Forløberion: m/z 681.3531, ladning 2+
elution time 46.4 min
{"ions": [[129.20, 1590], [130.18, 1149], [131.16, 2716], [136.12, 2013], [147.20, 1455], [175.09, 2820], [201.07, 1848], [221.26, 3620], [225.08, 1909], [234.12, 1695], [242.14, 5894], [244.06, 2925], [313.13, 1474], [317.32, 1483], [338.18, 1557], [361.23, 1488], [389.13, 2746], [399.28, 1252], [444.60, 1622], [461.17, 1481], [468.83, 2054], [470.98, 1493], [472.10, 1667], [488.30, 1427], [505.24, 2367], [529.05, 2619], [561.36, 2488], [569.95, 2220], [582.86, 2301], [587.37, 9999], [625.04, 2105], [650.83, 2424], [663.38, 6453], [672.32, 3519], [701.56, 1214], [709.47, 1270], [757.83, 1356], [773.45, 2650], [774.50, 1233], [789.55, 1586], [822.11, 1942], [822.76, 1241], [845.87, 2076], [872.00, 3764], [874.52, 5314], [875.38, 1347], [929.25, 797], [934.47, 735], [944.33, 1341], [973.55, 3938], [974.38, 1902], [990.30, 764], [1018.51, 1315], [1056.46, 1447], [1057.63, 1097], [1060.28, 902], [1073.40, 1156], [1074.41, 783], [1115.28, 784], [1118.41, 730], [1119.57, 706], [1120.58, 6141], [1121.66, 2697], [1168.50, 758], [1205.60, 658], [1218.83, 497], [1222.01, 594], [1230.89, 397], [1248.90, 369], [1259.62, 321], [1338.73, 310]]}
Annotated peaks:
587.37,y5
1120.58,y10
242.14,b2
874.52,y8
973.55,y9
672.32,prec-H2O++
389.13,b3
1121.66,y10 M+1
773.45,y7
561.36,a5
625.04,y11++
225.08,b2-NH3
974.38,y9 M+1
129.20,y1-H2O
361.23,y3 or a3
147.20,y1
488.30,b4
875.38,y8 M+1
774.50,y7 M+1
Leading candidate: LQM[+15.9949]VTADPETIK (0.99)
Modifications: oxidation on M3; Calculated monoisotopic mass: 1360.6908 Da; Precursor mass error: +0.6 ppm; Cleavages seen: 7 of 11; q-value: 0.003; Observed mass: 1360.692 Da; Peptide ends: one end was not made by the enzyme

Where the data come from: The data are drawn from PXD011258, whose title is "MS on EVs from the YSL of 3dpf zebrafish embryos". Origin (species): Danio rerio. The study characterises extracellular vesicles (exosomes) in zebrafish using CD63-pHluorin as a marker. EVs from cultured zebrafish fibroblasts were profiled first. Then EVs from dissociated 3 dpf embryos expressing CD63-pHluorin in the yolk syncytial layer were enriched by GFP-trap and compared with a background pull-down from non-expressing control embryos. The protease here was trypsin. Recorded with HCD fragmentation (instrument: LTQ Orbitrap). Fragment m/z values are accurate only to about 0.5.